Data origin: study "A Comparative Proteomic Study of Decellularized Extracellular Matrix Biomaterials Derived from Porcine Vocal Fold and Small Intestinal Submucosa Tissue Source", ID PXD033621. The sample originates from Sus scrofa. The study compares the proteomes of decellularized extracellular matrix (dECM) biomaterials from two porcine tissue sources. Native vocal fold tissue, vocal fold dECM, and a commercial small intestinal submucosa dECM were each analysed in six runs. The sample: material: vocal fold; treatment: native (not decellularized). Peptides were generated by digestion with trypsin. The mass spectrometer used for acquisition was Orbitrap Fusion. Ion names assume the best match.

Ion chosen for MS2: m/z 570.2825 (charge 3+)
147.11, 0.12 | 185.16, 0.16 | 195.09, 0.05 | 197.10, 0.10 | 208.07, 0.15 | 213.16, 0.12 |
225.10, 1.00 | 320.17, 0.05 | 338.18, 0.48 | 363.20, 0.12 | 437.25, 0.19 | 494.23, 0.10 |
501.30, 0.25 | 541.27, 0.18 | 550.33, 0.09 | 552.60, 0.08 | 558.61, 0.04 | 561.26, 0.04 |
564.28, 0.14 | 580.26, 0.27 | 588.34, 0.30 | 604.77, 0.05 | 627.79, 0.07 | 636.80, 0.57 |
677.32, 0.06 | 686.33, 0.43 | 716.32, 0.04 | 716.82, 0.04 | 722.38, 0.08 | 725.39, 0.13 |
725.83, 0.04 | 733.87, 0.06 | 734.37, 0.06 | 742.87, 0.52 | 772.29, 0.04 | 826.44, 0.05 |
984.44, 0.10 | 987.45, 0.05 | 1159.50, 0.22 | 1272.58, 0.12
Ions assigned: [(147.11, "y1 +K"), (501.30, "y5"), (588.34, "y6 +S"), (725.39, "y7 +H"), (363.20, "y7^2"), (826.44, "y8 +T"), (987.45, "y9 +C[Carboxymethyl]"), (494.23, "y9^2"), (1159.50, "y11 +GD"), (580.26, "y11^2"), (1272.58, "y12 +L"), (636.80, "y12^2"), (686.33, "y13^2 +V"), (742.87, "y14^2 +L"), (541.27, "y15^3 +H"), (225.10, "b2 +SH"), (338.18, "b3 +L"), (437.25, "b4 +V"), (550.33, "b5 +L"), (722.38, "b7 +GD"), (984.44, "b9 +C[Carboxymethyl]T"), (561.26, "b10^2 +H"), (604.77, "b11^2 +S"), (627.79, "y12-18^2"), (677.32, "y13-18^2"), (733.87, "y14-18^2"), (734.37, "y14-17^2"), (320.17, "b3-18"), (716.32, "b14-18^2"), (197.10, "a2"), (564.28, "prec-18^3"), (185.16, "internal LV-28"), (213.16, "internal LV"), (716.82, "b14-18^2 M+1")]
ID: SHLVLGDC[Carboxymethyl]THSPGSLK
Confidence in the match: firm, 99%
Mods: carboxymethylation on C8
Mass error: +0.4 ppm
Intensity explained: 94%
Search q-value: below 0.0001
Protein's organism: Sus scrofa
Order taken from the database: G6-D7, P12-L15